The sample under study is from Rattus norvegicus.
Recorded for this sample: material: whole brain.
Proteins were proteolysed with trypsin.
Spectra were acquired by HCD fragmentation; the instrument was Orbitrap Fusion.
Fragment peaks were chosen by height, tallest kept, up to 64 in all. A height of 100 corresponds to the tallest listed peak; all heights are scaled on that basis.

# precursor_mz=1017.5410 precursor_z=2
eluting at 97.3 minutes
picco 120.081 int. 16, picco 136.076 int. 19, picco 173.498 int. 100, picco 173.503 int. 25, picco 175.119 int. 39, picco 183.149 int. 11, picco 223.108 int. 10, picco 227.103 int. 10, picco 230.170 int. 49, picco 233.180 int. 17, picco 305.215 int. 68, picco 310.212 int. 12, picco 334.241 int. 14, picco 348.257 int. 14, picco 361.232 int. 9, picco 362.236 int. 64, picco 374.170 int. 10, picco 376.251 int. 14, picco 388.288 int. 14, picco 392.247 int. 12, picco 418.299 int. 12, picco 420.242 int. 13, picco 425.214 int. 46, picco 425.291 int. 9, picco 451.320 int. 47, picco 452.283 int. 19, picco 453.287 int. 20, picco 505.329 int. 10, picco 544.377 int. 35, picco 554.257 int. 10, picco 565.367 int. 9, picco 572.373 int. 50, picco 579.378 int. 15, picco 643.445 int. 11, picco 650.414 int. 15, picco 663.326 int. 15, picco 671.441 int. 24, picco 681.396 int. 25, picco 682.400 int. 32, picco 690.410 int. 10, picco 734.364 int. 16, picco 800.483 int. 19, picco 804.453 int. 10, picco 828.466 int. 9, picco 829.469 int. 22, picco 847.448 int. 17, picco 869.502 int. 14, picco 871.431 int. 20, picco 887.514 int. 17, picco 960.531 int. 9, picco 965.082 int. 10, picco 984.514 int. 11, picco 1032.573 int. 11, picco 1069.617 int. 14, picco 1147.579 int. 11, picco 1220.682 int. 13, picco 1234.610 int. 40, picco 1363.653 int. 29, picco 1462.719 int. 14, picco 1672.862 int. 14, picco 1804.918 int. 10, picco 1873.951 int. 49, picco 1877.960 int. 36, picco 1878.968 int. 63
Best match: [+304.2071]-GPIVESYIGFIESYR (confidence 90%)
PTMs: a TMTpro tag on the N-terminus
Calculated mass: 2033.0794 Da
Share of listed intensity explained: 43%
Cleavages seen: 11 of 14
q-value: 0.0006
Order not fixed by the main ion series: P2-I3, F10-I11, S13-Y14
Labelled peaks: [(305.215, "intact tag"), (362.236, "b(1)"), (572.373, "b(3)"), (425.214, "y(3)"), (1234.610, "y(10)"), (175.119, "y(1)"), (544.377, "a(3)"), (1363.653, "y(11)"), (671.441, "b(4)"), (871.431, "y(7)"), (800.483, "b(5)"), (136.076, "imm. Y"), (887.514, "b(6)"), (120.081, "imm. F"), (1462.719, "y(12)"), (334.241, "a(1)"), (869.502, "b(6)-H2O"), (1672.862, "y(14)"), (1220.682, "b(9)"), (310.212, "int. PIV"), (643.445, "a(4)"), (984.514, "y(8)"), (1147.579, "y(9)"), (1032.573, "b(7)-H2O"), (554.257, "y(4)")]